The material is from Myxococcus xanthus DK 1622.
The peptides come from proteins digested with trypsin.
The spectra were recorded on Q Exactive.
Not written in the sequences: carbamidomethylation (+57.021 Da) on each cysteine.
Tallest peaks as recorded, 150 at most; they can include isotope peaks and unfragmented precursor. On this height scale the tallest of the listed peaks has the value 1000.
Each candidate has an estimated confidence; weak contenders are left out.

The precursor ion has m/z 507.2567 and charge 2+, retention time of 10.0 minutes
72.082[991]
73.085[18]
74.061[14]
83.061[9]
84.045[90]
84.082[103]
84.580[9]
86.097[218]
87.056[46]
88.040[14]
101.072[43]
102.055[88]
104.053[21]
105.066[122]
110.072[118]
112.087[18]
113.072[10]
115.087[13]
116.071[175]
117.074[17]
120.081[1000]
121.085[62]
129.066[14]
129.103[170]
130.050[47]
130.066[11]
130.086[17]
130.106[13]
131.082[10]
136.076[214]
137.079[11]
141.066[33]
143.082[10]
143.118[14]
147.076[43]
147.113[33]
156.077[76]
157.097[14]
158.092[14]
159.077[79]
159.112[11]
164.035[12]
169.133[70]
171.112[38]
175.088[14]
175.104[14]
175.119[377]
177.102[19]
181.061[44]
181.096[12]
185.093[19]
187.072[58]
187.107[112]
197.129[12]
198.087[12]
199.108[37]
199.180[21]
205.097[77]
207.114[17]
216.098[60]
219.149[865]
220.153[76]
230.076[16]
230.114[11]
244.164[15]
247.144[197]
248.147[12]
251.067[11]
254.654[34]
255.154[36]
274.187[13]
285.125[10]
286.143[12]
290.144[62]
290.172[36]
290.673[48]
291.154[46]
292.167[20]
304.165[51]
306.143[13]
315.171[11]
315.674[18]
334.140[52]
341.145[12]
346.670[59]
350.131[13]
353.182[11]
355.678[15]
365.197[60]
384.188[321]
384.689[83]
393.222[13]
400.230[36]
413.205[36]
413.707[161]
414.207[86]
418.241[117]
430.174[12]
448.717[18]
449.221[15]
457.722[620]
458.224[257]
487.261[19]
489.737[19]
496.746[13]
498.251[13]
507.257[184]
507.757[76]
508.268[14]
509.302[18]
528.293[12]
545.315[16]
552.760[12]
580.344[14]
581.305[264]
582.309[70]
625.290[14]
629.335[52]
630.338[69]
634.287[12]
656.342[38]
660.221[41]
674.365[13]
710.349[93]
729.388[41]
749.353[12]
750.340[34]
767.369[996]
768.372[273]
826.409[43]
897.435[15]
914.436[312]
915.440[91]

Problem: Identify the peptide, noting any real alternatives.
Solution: VFGEYKDR 0.99

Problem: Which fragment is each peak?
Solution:
| m/z | ion |
|---|---|
| 175.119 | y1 |
| 290.144 | y2 |
| 418.241 | y3 |
| 581.305 | y4 |
| 291.154 | y4^2 |
| 710.349 | y5 |
| 355.678 | y5^2 |
| 767.369 | y6 |
| 384.188 | y6^2 |
| 914.436 | y7 |
| 457.722 | y7^2 |
| 247.144 | b2 |
| 304.165 | b3 |
| 158.092 | y1-NH3 |
| 400.230 | y3-H2O |
| 346.670 | y5-H2O^2 |
| 749.353 | y6-H2O |
| 750.340 | y6-NH3 |
| 448.717 | y7-H2O^2 |
| 219.149 | a2 |
| 498.251 | parent-H2O^2 |
| 507.257 | parent^2 |
| 159.077 | int GE-CO |
| 177.102 | int FG-CO |
| 187.072 | int GE |
| 205.097 | int FG |
| 292.167 | int YK |
| 334.140 | int FGE |
| 72.082 | imm(V) |
| 84.045 | imm(E-H2O) |
| 84.082 | imm(K-NH3) |
| 88.040 | imm(D) |
| 102.055 | imm(E) |
| 112.087 | imm(R-NH3) |
| 120.081 | imm(F) |
| 136.076 | imm(Y) |
| 73.085 | imm(V)+i |
| 121.085 | imm(F)+i |
| 137.079 | imm(Y)+i |
| 220.153 | a2+i |
| 248.147 | b2+i |
| 384.689 | y6^2+i |
| 449.221 | y7-H2O^2+i |
| 458.224 | y7^2+i |
| 507.757 | parent^2+i |
| 582.309 | y4+i |
| 768.372 | y6+i |
| 915.440 | y7+i |

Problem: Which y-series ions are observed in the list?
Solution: y1, y2, y3, y4, y5, y6 and y7.